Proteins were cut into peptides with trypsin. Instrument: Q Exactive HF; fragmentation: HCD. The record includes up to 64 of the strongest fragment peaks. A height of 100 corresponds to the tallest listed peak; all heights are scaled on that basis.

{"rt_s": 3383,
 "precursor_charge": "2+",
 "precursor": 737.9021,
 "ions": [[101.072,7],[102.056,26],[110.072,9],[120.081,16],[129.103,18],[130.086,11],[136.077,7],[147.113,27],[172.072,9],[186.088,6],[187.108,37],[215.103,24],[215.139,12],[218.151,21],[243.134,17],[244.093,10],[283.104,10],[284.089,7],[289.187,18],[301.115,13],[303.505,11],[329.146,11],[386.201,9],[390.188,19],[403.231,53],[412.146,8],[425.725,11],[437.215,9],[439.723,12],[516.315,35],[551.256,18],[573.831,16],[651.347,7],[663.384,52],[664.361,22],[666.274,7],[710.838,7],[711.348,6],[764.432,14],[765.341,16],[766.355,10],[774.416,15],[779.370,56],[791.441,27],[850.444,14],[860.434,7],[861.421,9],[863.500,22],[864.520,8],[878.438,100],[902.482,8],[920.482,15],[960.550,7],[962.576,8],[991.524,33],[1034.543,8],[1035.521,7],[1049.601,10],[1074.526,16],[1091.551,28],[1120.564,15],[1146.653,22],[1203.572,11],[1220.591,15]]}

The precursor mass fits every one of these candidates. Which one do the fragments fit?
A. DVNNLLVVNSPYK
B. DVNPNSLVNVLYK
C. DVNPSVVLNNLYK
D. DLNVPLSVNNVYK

C. Matched b and y ions: 5 for A, 6 for B, 10 for C and 1 for D.

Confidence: confident
Interpreted peaks:
129.103,y1-H2O
130.086,y1-NH3
136.077,imm Y
147.113,y1
187.108,a2
215.103,b2
329.146,b3
573.831,y10++
651.347,y5
764.432,y6
863.500,y7
920.482,b9-H2O
962.576,y8
1035.521,b10-NH3
1049.601,y9
1146.653,y10
Likely co-fragmented peptide: LGEHNIDVLEGNEQFINAAK (3+), giving y2 218.151, y3 289.187, y4 403.231, b4 437.215, y5 516.315, b5 551.256, y6 663.384, b7 779.370, y7 791.441, b8 878.438, b9 991.524, y10 1091.551, b10 1120.564, y11 1220.591